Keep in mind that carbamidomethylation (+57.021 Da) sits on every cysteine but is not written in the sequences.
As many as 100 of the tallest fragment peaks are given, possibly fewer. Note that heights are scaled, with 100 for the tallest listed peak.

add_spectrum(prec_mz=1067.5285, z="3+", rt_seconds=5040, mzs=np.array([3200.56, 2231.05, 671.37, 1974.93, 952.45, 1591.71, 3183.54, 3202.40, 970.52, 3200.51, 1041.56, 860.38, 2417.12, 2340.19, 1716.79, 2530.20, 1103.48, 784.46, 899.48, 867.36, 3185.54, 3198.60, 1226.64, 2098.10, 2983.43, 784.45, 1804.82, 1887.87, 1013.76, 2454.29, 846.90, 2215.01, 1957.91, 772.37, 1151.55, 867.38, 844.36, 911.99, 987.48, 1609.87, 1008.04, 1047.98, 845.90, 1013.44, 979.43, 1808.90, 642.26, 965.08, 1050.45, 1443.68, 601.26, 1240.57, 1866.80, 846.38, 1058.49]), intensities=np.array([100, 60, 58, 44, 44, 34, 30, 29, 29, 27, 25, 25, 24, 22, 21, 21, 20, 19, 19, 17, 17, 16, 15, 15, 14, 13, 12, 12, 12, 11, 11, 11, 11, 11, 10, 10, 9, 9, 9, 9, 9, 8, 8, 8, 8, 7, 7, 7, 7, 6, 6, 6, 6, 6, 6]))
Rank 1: PQDM[Oxidation]STALGWSTSNVVNVAGQAADLPDAAVAK
Confidence: 75%
Next best: PQDMSTALGW[Oxidation]STSNVVNVAGQAADLPDAAVAK, probability 10%
From protein: Uncharacterized protein (A0A6M4B9K2); Measured neutral mass: 3199.564 Da
Fragment matches (best match): y7 = 671.37, y8 = 784.46, y9 = 899.48, y10 = 970.52, y11 = 1041.56, y13 = 1226.64, y17 = 1609.87, y19^2 = 911.99, y22 = 2098.10, y25 = 2454.29, b8 = 860.38, b10 = 1103.48, b15 = 1591.71, b17 = 1804.82, b19 = 1974.93, b22 = 2231.05, b24 = 2417.12, b25 = 2530.20, b30 = 2983.43, b19-17 = 1957.91, p = 3200.56

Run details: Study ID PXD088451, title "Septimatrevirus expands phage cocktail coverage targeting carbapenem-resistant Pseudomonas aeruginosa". Proteins were digested with trypsin. Measured on timsTOF HT.